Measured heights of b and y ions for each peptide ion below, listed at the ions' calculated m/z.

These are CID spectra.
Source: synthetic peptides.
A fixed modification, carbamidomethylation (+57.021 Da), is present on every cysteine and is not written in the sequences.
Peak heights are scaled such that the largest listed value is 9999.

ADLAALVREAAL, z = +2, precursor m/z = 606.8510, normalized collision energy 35
203.139   500 "y2", 300.155   100 "b3",
371.193   200 "b4", 403.219   200 "y4",
442.230   300 "b5", 457.277   100 "y9(2+)",
470.267   500 "b9(2+)", 505.785   3401 "b10(2+)",
513.819   400 "y10(2+)", 541.304   9999 "b11(2+)",
555.314   700 "b6", 559.320   900 "y5",
571.332   800 "y11(2+)", 654.382   600 "b7",
658.388   800 "y6", 771.472   500 "y7",
810.483   500 "b8", 842.509   400 "y8",
913.547   200 "y9", 939.526   400 "b9",
1010.563   2099 "b10", 1081.600   600 "b11"

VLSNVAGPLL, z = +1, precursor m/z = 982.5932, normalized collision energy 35
342.239   900 "y3", 399.260   1300 "y4",
414.235   700 "b4", 470.297   3601 "y5",
513.303   2400 "b5", 569.366   1000 "y6",
584.340   4399 "b6", 641.362   3200 "b7",
683.409   700 "y7", 738.414   800 "b8",
770.441   1600 "y8", 851.499   9999 "b9"

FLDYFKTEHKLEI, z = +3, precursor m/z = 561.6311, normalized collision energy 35
261.145   900 "y2", 320.195   100 "y5(2+)",
376.187   400 "b3", 435.240   200 "y7(2+)",
499.287   300 "y8(2+)", 502.324   200 "y4",
539.250   200 "b4", 572.822   400 "y9(2+)",
639.382   400 "y5", 654.353   2199 "y10(2+)",
655.332   600 "b10(2+)", 686.318   100 "b5",
711.867   9999 "y11(2+)", 768.425   2400 "y6",
776.396   800 "b12(2+)", 869.473   200 "y7"

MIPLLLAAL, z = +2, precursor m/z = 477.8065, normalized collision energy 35
203.139   300 "y2", 245.132   200 "b2",
274.176   2800 "y3", 342.185   100 "b3",
387.260   800 "y4", 455.269   600 "b4",
500.344   100 "y5", 568.353   1300 "b5",
681.437   9999 "b6", 710.481   600 "y7",
752.474   600 "b7", 823.511   1500 "b8"

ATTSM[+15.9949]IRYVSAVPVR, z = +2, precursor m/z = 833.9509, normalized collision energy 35
371.240   6786 "y3", 445.758   238 "y8(2+)",
470.309   2262 "y4", 508.207   833 "b5",
520.266   238 "b9(2+)", 523.809   952 "y9(2+)",
541.346   2142 "y5", 563.782   357 "b10(2+)",
580.351   2619 "y10(2+)", 599.300   476 "b11(2+)",
621.291   595 "b6", 628.378   5117 "y6",
648.834   1428 "b12(2+)", 653.869   476 "y11(2+)",
697.361   1190 "b13(2+)", 727.446   4047 "y7",
746.895   714 "b14(2+)", 747.909   595 "y13(2+)",
777.392   2142 "b7", 798.432   476 "y14(2+)",
890.509   7260 "y8", 940.456   714 "b8",
1039.524   952 "b9", 1046.611   357 "y9",
1126.556   476 "b10", 1159.695   119 "y10",
1197.593   1904 "b11", 1296.662   9999 "b12",
1492.783   4047 "b14", 1494.810   238 "y13"

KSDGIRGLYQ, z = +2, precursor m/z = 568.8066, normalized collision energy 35
216.134   800 "b2", 251.137   400 "b5(2+)",
310.140   800 "y2", 331.161   3798 "b3",
388.183   100 "b4", 414.240   300 "b8(2+)",
423.224   600 "y3", 461.243   100 "y8(2+)",
480.245   500 "y4", 495.772   3200 "b9(2+)",
501.267   400 "b5", 504.759   1300 "y9(2+)",
636.346   500 "y5", 657.368   400 "b6",
714.389   100 "b7", 749.430   300 "y6",
806.452   9999 "y7", 827.473   800 "b8",
921.479   4099 "y8", 990.537   2900 "b9",
1008.511   6098 "y9"

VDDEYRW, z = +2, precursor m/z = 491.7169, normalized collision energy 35
205.097   1400 "y1", 215.103   3501 "b2",
330.130   1600 "b3", 361.198   2199 "y2",
384.669   400 "y5(2+)", 389.672   300 "b6(2+)",
442.183   300 "y6(2+)", 459.172   1999 "b4",
524.262   5000 "y3", 622.235   400 "b5",
653.304   1800 "y4", 768.331   9999 "y5",
778.337   2700 "b6", 883.358   2800 "y6"